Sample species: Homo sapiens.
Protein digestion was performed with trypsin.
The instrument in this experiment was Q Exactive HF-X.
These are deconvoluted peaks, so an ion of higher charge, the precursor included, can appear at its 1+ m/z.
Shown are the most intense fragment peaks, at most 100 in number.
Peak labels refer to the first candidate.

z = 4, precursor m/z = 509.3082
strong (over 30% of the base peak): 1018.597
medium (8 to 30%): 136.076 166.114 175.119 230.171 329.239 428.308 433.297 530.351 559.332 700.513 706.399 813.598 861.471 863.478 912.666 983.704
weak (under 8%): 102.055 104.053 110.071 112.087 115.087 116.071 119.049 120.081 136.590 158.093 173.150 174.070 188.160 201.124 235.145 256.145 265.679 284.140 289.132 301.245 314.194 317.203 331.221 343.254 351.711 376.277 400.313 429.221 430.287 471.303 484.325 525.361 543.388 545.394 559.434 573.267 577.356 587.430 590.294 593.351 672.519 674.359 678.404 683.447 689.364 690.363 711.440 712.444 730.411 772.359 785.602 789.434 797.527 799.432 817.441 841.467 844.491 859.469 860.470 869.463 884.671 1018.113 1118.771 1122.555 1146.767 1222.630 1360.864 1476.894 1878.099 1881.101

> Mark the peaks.
112.087 → Imm-R-NH3
136.076 → Imm-Y
158.093 → y1-NH3
166.114 → y2++
175.119 → y1
230.171 → tag ion
314.194 → y2-NH3
331.221 → y2
429.221 → y3-NH3
559.332 → y4
559.434 → a1
587.430 → b1
672.519 → a2
674.359 → y5
700.513 → b2
772.359 → y6-NH3
785.602 → a3
813.598 → b3
884.671 → a4
912.666 → b4
983.704 → b5
1118.771 → a6
1122.555 → y9
1146.767 → b6
1360.864 → b8

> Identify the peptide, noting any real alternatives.
(+229.16)-K(+229.16)LIVAYVDDLDRR [99%]